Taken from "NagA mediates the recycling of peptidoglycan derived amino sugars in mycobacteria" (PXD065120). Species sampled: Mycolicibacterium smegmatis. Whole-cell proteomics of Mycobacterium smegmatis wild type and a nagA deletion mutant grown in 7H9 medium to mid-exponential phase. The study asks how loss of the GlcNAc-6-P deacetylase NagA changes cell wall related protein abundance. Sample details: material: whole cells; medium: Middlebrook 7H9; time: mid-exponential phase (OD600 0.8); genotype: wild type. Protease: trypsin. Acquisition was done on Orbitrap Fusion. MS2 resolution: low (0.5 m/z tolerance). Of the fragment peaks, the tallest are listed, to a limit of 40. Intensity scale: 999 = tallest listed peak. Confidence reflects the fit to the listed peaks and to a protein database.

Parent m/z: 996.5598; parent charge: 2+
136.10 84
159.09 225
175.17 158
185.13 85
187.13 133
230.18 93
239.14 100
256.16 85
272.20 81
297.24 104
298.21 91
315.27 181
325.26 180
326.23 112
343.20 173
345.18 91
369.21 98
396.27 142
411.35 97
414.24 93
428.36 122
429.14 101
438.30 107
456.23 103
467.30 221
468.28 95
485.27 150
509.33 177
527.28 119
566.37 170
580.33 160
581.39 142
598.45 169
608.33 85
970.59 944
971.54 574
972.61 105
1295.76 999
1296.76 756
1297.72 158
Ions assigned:
- 175.17: y1 +R
- 970.59: y10
- 1295.76: y13 +PLD
- 230.18: b3 +AGT
- 343.20: b4 +L
- 456.23: b5 +I
- 527.28: b6 +A
- 598.45: b7 +A
- 414.24: y4-H2O
- 485.27: y5-H2O
- 325.26: b4-H2O
- 438.30: b5-H2O
- 509.33: b6-H2O
- 580.33: b7-H2O
- 315.27: a4
- 428.36: a5
- 971.54: y10 M+1
- 1296.76: y13 M+1
Interpretation: AGTLIAAVPLDPALSVAGAER
Match confidence: 90%
Molecular formula: C88H150N24O28
Bonds covered: 8 of 20
Order not fixed by the main ion series: A1-T3, P9-D11, P12-E20